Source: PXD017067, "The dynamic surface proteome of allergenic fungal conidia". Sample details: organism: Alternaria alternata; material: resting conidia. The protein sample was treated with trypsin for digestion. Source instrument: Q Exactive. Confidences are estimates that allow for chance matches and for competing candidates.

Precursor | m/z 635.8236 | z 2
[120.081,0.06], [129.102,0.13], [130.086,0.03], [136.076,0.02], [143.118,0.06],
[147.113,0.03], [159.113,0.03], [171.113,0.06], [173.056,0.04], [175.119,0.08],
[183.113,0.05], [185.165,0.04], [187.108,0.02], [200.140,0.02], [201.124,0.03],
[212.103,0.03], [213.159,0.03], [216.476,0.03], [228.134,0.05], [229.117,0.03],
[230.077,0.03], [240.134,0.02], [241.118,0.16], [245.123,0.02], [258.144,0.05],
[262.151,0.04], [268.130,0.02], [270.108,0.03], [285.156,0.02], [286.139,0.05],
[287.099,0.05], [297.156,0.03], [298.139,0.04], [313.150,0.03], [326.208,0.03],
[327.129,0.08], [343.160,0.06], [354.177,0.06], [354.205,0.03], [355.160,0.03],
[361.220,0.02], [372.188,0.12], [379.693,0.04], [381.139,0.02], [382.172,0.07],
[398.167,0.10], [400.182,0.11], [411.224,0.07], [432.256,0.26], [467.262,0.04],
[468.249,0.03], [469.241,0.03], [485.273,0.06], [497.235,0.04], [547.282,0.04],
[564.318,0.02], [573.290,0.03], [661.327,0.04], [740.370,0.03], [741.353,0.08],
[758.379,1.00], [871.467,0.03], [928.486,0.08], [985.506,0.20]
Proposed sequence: DGLGGIPNDAVSR 0.99
Modified residues: none | Precursor mass error: +1.0 ppm | Bond coverage: 11 of 12 | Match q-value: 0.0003 | Source protein: Uncharacterized protein (AA0117_g7294, A0A177DGM9) | Location: 84-96 | Order taken from the database: D1-G2
Interpreted peaks: 175.119 -> y1; 262.151 -> y2; 361.220 -> y3; 432.256 -> y4; 547.282 -> y5; 661.327 -> y6; 758.379 -> y7; 379.693 -> y7++; 871.467 -> y8; 928.486 -> y9; 985.506 -> y10; 173.056 -> b2; 286.139 -> b3; 343.160 -> b4; 400.182 -> b5; 245.123 -> y2-NH3; 740.370 -> y7-H2O; 741.353 -> y7-NH3; 268.130 -> b3-H2O; 382.172 -> b5-H2O; 258.144 -> a3; 372.188 -> a5; 143.118 -> int GL-CO; 159.113 -> int VS-CO; 171.113 -> int GL; 187.108 -> int VS; 212.103 -> int PN; 228.134 -> int GLG; 230.077 -> int ND; 285.156 -> int GLGG; 327.129 -> int PND; 398.167 -> int PNDA; 497.235 -> int PNDAV